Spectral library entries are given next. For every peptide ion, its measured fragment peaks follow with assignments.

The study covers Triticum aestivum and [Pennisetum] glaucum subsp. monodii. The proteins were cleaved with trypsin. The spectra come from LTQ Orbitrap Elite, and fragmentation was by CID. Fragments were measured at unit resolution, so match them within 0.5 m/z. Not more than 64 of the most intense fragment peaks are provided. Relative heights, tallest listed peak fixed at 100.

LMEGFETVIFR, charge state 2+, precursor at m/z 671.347
217.0	26	?
245.2	15	b2
322.2	43	y2
356.2	10	b3-H2O
374.1	9	b3
427.5	9	?
435.3	56	y3
436.3	11	y3 M+1
459.2	8	?
501.4	11	?
503.7	8	?
522.6	9	?
528.2	8	?
531.3	19	?
533.7	8	?
534.4	42	y4
535.6	10	y4 M+1
550.2	31	?
556.3	9	?
558.2	13	?
574.4	11	?
578.5	10	b5
579.5	14	?
582.1	12	?
586.7	8	?
587.8	9	?
596.5	12	?
605.5	12	?
607.4	8	?
613.7	8	?
614.6	30	?
615.5	32	?
623.0	9	?
626.6	16	?
627.4	10	?
628.5	12	?
630.2	8	?
635.8	100	y5
640.5	13	?
641.2	10	?
683.3	8	?
687.2	8	?
698.7	11	?
707.6	11	b6
753.9	9	?
756.8	27	?
764.5	77	y6
765.6	32	y6 M+1
770.9	11	?
790.6	10	b7-H2O
841.1	9	?
845.1	9	?
846.1	14	?
886.5	11	?
889.6	14	b8-H2O
907.7	21	b8
911.6	26	y7
912.7	12	y7 M+1
968.7	62	y8
969.5	24	y8 M+1
1079.8	16	?
1097.7	92	y9
1098.7	52	y9 M+1
1114.8	8	?
Conf.: very high, 99%

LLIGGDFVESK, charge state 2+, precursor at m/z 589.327
199.2	19	a2
200.2	3	?
227.0	27	b2
228.2	5	?
234.1	3	y2
316.5	3	?
329.0	2	?
340.1	5	?
341.8	2	?
345.2	2	y3-H2O
363.3	3	y3
369.5	4	?
374.1	2	?
397.4	3	b4
438.5	3	?
440.7	3	?
442.3	3	?
443.4	3	?
451.1	3	?
457.5	3	?
472.1	2	?
474.3	3	?
475.2	2	?
476.3	51	y9²⁺
477.0	6	?
482.7	3	?
487.9	4	?
504.2	2	?
514.6	2	?
528.3	2	?
532.8	6	?
540.6	4	?
543.4	3	?
544.4	3	?
545.3	3	?
546.4	3	?
550.3	3	?
551.4	3	b6-H2O
553.2	6	?
554.3	4	?
555.3	3	?
558.4	10	?
559.3	4	?
561.4	2	?
594.8	2	?
609.5	4	?
629.3	3	?
631.8	3	?
691.5	4	?
716.5	2	b7
724.4	5	y6
730.7	3	?
765.5	2	?
769.7	2	?
781.5	12	y7
782.5	4	y7 M+1
821.6	2	?
838.4	65	y8
839.4	29	y8 M+1
934.7	3	?
944.6	4	b9
950.4	3	?
951.5	100	y9
952.5	35	y9 M+1
Conf.: very high, 99%

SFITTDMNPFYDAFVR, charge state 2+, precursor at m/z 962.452
491.3	6	?
492.4	7	y4
514.0	7	?
607.3	8	y5
608.4	6	?
647.6	6	?
690.4	6	?
749.6	6	?
761.6	9	?
767.6	5	?
770.4	11	y6
771.5	14	?
778.5	7	b7-H2O
789.6	5	?
791.8	5	?
796.1	5	?
798.1	5	?
814.5	9	?
832.3	6	?
857.5	8	?
865.4	5	?
868.7	6	?
882.3	5	?
888.7	6	?
889.6	6	?
893.6	9	?
900.3	5	?
903.8	5	?
910.6	12	?
911.6	8	?
914.4	7	?
918.7	9	?
919.8	8	?
923.4	7	?
924.4	5	?
927.7	6	?
931.3	7	?
932.3	8	?
933.9	5	?
983.8	15	?
1014.6	100	y8
1015.8	32	?
1016.6	7	?
1069.7	9	?
1095.0	6	?
1125.0	5	?
1128.6	26	y9
1129.8	18	y9 M+1
1170.9	7	?
1191.4	6	?
1194.7	6	?
1215.7	5	?
1224.7	8	?
1249.2	5	?
1251.8	5	?
1259.2	6	?
1259.8	11	y10
1260.8	10	y10 M+1
1296.7	7	?
1374.6	9	y11
1375.7	13	?
1476.4	8	?
1576.8	6	y13
1577.7	7	y13 M+1
Conf.: very high, 99%

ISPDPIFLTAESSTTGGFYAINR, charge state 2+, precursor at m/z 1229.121
358.3	16	?
427.2	13	?
526.3	14	?
629.6	13	?
637.1	25	?
655.4	20	?
684.7	22	?
752.6	21	b7-H2O
779.5	14	?
783.5	14	y6
840.6	34	y7
841.6	15	y7 M+1
897.5	41	y8
898.7	28	y8 M+1
910.3	12	?
942.8	13	?
966.9	26	?
983.2	14	?
984.2	22	?
985.1	19	?
998.6	68	y9
999.8	30	?
1014.9	21	?
1023.1	20	y19²⁺
1053.8	31	?
1063.0	17	?
1072.9	13	?
1087.1	16	?
1099.6	35	y10
1100.7	13	y10 M+1
1102.0	13	?
1111.8	18	?
1120.5	28	?
1121.5	16	?
1129.0	21	?
1129.7	50	?
1186.7	100	y11
1187.9	23	y11 M+1
1190.0	17	?
1254.8	14	?
1271.8	14	b12
1273.6	87	y12
1274.8	53	y12 M+1
1275.8	20	?
1306.0	12	?
1364.4	14	?
1385.5	14	?
1402.7	42	y13
1403.8	40	y13 M+1
1405.0	16	?
1473.9	92	y14
1475.0	29	y14 M+1
1524.5	29	?
1574.7	58	y15
1575.6	60	y15 M+1
1576.8	36	?
1601.1	16	?
1687.9	20	y16
1688.9	31	?
1757.2	15	?
1821.8	13	b18
1835.0	23	y17
1836.1	26	y17 M+1
1836.8	20	?
Conf.: very high, 99%

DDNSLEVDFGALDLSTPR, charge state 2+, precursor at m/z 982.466
373.3	16	y3
410.4	9	?
460.2	16	y4
573.5	20	y5
656.3	14	b6-H2O
674.5	7	b6
688.5	31	y6
712.2	14	?
738.6	15	?
749.1	10	?
750.5	10	?
756.5	25	b7-NH3
801.8	18	?
864.4	8	?
871.6	7	?
872.7	11	?
875.3	17	?
893.7	8	?
910.6	8	?
913.9	18	?
918.4	12	?
920.6	8	?
929.6	69	y9
930.3	8	?
936.1	8	?
945.6	7	?
946.7	11	?
947.8	11	?
1017.0	7	?
1018.7	8	?
1035.7	13	?
1076.6	27	y10
1077.9	15	?
1082.6	7	?
1092.6	13	b10
1101.6	10	?
1122.0	11	?
1154.0	8	?
1155.5	14	?
1163.8	15	?
1173.6	8	?
1191.6	100	y11
1192.8	23	y11 M+1
1237.6	8	?
1257.6	8	?
1276.7	11	b12
1277.7	15	?
1290.7	31	y12
1323.5	10	?
1327.7	18	?
1391.5	8	b13
1419.7	20	y13
1420.9	15	?
1474.5	9	?
1501.8	8	?
1504.6	12	?
1570.7	8	?
1574.7	9	b15-NH3
1591.6	17	?
1592.7	12	?
1656.6	16	?
1658.3	11	?
1692.8	15	b16
1693.5	10	?
Conf.: very high, 99%